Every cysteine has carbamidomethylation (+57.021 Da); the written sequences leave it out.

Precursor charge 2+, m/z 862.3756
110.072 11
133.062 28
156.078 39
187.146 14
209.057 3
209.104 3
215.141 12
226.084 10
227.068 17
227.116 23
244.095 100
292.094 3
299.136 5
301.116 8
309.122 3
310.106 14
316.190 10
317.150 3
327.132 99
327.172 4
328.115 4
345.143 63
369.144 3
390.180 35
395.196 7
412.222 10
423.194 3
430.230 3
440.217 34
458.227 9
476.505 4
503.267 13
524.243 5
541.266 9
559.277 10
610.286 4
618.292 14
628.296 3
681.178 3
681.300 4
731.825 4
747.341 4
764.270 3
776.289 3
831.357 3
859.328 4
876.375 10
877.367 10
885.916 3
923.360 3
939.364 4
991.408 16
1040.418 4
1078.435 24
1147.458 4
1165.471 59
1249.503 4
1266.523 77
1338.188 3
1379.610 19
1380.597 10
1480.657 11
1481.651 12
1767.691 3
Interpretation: DQTLTSSDEEDIYAH (confidence 99%)
Mods: none
Elemental formula: C71H106N18O32
Monoisotopic mass: 1722.7221 Da
Precursor mass error: +8.5 ppm
Protein match: Tectonin beta-propeller repeat-containing protein 2 (TECPR2, O15040)
What each peak is: 110.072 -> imm(H) | 156.078 -> y1 | 187.146 -> TL-CO internal | 209.104 -> y2-H2O | 215.141 -> TL internal | 226.084 -> b2-H2O | 227.068 -> b2-NH3 | 227.116 -> y2 | 244.095 -> b2 | 316.190 -> TLT internal | 317.150 -> a3 | 327.132 -> b3-H2O | 328.115 -> b3-NH3 | 345.143 -> b3 | 390.180 -> y3 | 430.230 -> a4 | 440.217 -> b4-H2O | 458.227 -> b4 | 503.267 -> y4 | 541.266 -> b5-H2O | 559.277 -> b5 | 618.292 -> y5 | 628.296 -> b6-H2O | 681.300 -> y12-H2O 2+ | 731.825 -> y13-H2O 2+ | 747.341 -> y6 | 876.375 -> y7 | 991.408 -> y8 | 1078.435 -> y9 | 1147.458 -> y10-H2O | 1165.471 -> y10 | 1266.523 -> y11 | 1379.610 -> y12 | 1480.657 -> y13 | 1481.651 -> y13 isotope

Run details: The sample was obtained from Homo sapiens. The method of fragmentation was HCD.